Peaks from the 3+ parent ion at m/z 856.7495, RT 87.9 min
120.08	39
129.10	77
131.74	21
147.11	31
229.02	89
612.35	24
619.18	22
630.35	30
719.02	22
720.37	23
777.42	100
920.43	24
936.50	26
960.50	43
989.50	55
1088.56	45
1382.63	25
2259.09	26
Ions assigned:
y1 +K	147.11
y8	960.50
b6	630.35
b7 +F	777.42
b9 +PD	989.50
b10 +V	1088.56
y1-H2O	129.10
b6-H2O	612.35
Imm-F	120.08
Top hit: KDVSSLFPDVVNC(cam)M(ox)QTDNLELK, 90%
Molecular formula: C109H178N28O39S2
Intensity explained: 61%
Backbone bonds with an ion: 6 of 21
Species: Homo sapiens
Stretches of unproven order: K1-L6, P8-D9, V11-M14, Q15-L21

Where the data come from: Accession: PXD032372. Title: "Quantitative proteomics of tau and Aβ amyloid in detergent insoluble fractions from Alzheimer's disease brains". Origin (species): Homo sapiens. The sample: material: frontal cortex; clinical group: Alzheimer's disease. Cleaved with Lys-N. Instrument: Orbitrap Eclipse, HCD.